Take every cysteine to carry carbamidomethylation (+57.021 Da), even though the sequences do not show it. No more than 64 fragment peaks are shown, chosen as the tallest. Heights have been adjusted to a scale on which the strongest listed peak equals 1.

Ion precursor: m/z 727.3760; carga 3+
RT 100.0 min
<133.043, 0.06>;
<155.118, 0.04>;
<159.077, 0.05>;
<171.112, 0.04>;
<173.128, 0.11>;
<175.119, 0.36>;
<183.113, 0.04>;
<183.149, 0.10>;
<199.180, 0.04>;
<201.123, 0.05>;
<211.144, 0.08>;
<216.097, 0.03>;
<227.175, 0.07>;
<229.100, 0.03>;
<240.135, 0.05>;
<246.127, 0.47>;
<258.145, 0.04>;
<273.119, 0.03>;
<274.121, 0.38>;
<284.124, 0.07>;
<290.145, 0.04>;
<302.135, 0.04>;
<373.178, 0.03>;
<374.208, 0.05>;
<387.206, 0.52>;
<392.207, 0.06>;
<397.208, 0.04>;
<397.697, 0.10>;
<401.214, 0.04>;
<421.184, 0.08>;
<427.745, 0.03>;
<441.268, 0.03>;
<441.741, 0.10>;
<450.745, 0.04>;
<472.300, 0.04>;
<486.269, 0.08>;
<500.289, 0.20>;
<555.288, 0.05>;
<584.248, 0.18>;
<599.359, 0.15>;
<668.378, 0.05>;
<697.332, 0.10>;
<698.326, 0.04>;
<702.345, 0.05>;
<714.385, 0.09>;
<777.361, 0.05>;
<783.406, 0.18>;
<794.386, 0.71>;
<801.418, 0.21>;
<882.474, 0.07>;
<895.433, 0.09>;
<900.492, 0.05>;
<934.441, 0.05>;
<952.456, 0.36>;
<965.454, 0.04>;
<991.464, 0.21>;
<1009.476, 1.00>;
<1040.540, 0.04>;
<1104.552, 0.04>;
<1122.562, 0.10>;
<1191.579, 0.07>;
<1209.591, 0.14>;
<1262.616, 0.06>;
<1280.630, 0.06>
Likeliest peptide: CLLLVDSVASLGGTPLYMDR - 0.99
Modifications: only the fixed ones; Molecular formula: C95H158N24O30S2; Precursor error: +2.0 ppm; Explained intensity: 90%; Source protein: Alanine--glyoxylate aminotransferase (AGXT, P21549); Order taken from the database: C1-L2
Annotated peaks:
mz,ion
1009.48,y9+
794.39,y6+
387.21,b3+
246.13,a2+
274.12,b2+
952.46,y8+
175.12,y1+
991.46,y9-H2O+
801.42,b7+
500.29,b4+
584.25,y4+
783.41,b7-H2O+
599.36,b5+
1209.59,y11+
173.13,int SL-CO
1122.56,y10+
397.70,y6++
697.33,y5+
183.15,int PL-CO
714.39,b6+
895.43,y7+
211.14,int PL
421.18,y3+
227.18,int LL
882.47,b8-H2O+
1191.58,y11-H2O+
284.12,int VDS-H2O
1262.62,y12-H2O+
133.04,a1+
1280.63,y12+
777.36,y6-NH3+
934.44,y8-H2O+
374.21,int PLY
240.14,int SVA-H2O
201.12,int SL
900.49,b8+
159.08,int AS
183.11,int SL-H2O
258.15,int SVA
302.14,int VDS
199.18,int LL-CO
290.15,y2+
171.11,int VA
1104.55,y10-H2O+
1040.54,b10-H2O+
441.27,int LLVD
273.12,y2-NH3+
216.10,int GGT

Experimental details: Sample origin: Homo sapiens. Sample conditions: material: liver tissue; method: LC-MS/MS, Q Exactive HF. The digest was prepared with trypsin. For these spectra the fragmentation method was HCD.